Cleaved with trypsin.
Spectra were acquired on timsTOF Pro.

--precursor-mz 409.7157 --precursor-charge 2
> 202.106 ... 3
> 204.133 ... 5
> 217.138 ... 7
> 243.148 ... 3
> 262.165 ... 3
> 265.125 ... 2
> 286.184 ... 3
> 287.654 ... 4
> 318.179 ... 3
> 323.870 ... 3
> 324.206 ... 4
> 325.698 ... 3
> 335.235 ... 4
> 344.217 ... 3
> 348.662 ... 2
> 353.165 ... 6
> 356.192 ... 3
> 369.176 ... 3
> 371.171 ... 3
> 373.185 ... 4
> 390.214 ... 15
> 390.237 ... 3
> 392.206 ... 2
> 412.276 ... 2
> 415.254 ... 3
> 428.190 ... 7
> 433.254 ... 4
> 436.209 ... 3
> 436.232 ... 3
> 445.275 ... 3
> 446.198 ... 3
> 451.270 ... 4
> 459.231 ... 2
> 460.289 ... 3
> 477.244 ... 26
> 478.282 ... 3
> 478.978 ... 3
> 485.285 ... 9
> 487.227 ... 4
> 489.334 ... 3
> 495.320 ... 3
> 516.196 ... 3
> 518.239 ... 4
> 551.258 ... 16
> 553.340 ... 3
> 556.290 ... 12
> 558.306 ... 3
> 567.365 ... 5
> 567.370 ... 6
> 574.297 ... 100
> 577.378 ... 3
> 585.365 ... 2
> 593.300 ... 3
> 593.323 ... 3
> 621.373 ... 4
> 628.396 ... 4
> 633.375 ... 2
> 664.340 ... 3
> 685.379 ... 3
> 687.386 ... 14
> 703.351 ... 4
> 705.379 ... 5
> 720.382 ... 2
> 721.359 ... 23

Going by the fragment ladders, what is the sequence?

Neutral mass 817.417 Da (precursor m/z 409.7157, 2+).

y ladder, starting at 19.018 for water plus a proton, read from the C-terminus:
y2 204.133: +185.115 = a gap that fits G + K (order open)
y3 390.214: +186.081 = W
y4 477.244: +87.030 = S
y5 574.297: +97.053 = P
y6 687.386: +113.089 = L/I
MH+ minus the last y ion: 131.04 = M

These steps get as far as MLPSW{185.115}, leaving the gaps open. Any L could be I.

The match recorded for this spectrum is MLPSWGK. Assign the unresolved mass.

GK accounts for the 185.115 gap (calc. 185.116).
Its calculated mass is 817.416 Da, and the precursor gives 817.417.

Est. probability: 99%
Fragment annotation: y2 (204.133) | a2 (217.138) | y5²⁺ (287.654) | int(PSW) (371.171) | y3-NH3 (373.185) | y3 (390.214) | int(PSWG) (428.190) | y4-H2O (459.231) | y4 (477.244) | y5-H2O (556.290) | y5 (574.297) | y6 (687.386)